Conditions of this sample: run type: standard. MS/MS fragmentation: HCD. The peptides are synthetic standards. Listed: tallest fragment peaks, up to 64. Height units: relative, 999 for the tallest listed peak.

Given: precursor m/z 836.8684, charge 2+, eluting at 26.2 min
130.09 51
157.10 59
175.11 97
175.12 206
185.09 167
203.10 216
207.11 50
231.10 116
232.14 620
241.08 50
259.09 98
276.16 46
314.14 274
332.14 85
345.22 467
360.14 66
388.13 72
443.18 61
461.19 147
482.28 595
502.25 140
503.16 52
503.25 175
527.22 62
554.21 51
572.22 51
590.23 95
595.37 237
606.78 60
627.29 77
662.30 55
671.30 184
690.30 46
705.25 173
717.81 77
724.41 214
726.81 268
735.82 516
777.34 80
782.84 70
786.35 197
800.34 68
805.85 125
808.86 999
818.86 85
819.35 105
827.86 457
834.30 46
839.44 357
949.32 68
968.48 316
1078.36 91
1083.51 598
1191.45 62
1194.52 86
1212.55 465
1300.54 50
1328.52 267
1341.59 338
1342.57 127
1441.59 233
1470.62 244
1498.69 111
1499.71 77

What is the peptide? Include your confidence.
TTEEEDEDELHIGR [0.99]

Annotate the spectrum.
175.12 y1, 232.14 y2, 345.22 y3, 482.28 y4, 595.37 y5, 724.41 y6, 839.44 y7, 968.48 y8, 1083.51 y9, 1212.55 y10, 606.78 y10^2, 1341.59 y11, 671.30 y11^2, 1470.62 y12, 735.82 y12^2, 786.35 y13^2, 203.10 b2, 332.14 b3, 461.19 b4, 590.23 b5, 705.25 b6, 834.30 b7, 949.32 b8, 1078.36 b9, 1191.45 b10, 1328.52 b11, 1441.59 b12, 662.30 y11-18^2, 726.81 y12-18^2, 777.34 y13-18^2, 185.09 b2-18, 314.14 b3-18, 443.18 b4-18, 572.22 b5-18, 175.11 a2, 827.86 parent-18^2, 231.10 int(TE), 241.08 int(EE-18), 259.09 int(EE), 360.14 int(TEE), 388.13 int(EEE), 503.16 int(EEED)

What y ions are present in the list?
y1, y2, y3, y4, y5, y6, y7, y8, y9, y10, y11, y12 and y13.